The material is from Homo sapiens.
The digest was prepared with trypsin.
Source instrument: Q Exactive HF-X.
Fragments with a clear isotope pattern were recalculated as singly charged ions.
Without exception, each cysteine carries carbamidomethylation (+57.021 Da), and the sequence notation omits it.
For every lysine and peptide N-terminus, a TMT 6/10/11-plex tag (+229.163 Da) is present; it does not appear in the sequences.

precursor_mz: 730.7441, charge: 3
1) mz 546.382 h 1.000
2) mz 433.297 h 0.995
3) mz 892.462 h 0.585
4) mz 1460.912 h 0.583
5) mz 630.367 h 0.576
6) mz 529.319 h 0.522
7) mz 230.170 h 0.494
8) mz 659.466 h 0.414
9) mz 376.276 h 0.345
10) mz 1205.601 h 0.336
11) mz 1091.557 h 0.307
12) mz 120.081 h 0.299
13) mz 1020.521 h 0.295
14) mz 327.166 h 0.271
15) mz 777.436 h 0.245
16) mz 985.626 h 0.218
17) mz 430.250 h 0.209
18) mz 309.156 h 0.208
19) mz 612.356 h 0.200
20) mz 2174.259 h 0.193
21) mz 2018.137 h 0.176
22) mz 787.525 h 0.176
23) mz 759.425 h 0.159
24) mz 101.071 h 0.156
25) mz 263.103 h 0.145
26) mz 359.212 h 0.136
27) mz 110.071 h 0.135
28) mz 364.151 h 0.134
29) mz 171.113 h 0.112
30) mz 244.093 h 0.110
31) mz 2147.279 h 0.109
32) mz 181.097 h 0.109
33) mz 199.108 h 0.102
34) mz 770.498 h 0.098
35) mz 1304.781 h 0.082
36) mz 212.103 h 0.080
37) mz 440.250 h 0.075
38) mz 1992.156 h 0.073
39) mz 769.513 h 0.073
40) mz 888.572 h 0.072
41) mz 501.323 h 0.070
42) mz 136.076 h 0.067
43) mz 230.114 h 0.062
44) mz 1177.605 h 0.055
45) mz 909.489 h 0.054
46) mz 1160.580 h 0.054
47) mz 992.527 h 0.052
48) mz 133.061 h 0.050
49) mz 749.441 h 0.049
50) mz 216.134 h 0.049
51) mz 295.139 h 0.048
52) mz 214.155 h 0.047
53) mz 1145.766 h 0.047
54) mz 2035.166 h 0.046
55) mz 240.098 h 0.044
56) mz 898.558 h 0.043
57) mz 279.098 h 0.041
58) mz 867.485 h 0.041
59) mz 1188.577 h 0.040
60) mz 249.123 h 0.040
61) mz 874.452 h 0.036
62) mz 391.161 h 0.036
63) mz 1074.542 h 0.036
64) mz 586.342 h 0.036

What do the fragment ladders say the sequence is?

For precursor m/z 730.7441 and charge 3+: neutral mass 2189.210 Da.

From the C-terminus, the y series, with water plus one proton (19.018) as its origin:
y1 376.276: +357.258 = K(+229.16)
y2 433.297: +57.021 = G
y3 546.382: +113.085 = L/I
y4 659.466: +113.084 = L/I
y5 787.525: +128.059 = Q
y6 888.572: +101.047 = T
y7 985.626: +97.054 = P
Difference between MH+ and the last y ion: 1204.59 = an unresolved gap

b ions read from the N-terminal end; the starting point is a proton (1.007):
b1 359.212: +358.205 = E with the terminal +229.16
b2 430.250: +71.038 = A
b3 529.319: +99.069 = V
b4 630.367: +101.048 = T
b5 777.436: +147.069 = F
b6 892.462: +115.026 = D
b7 1020.521: +128.059 = Q
b8 1091.557: +71.036 = A
b9 1205.601: +114.044 = N

The peptide EAVTFDQANPTQILGK is the match, with a theoretical mass of 2189.210 Da. Caveat: nothing in these steps tells L from I.

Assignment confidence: confident
Identified fragments: y3 546.38, y2 433.30, b6 892.46, b4 630.37, b3 529.32, whole tag 230.17, y4 659.47, y1 376.28, b9 1205.60, b8 1091.56, imm F 120.08, b7 1020.52, PTQ internal 327.17, b5 777.44, y7 985.63, b2 430.25, PTQ-18 internal 309.16, b4-18 612.36, y5 787.53, b5-18 759.43, imm Q 101.07, FD internal 263.10, b1 359.21, TFD internal 364.15, AV internal 171.11, DQ internal 244.09, PT-18 internal 181.10, PT internal 199.11, y5-17 770.50, NP internal 212.10, PTQI internal 440.25, y6 888.57, a3 501.32, TQ internal 230.11, a9 1177.61, a7 992.53, a5 749.44, b9-17 1188.58, TF internal 249.12, b6-18 874.45, FDQ internal 391.16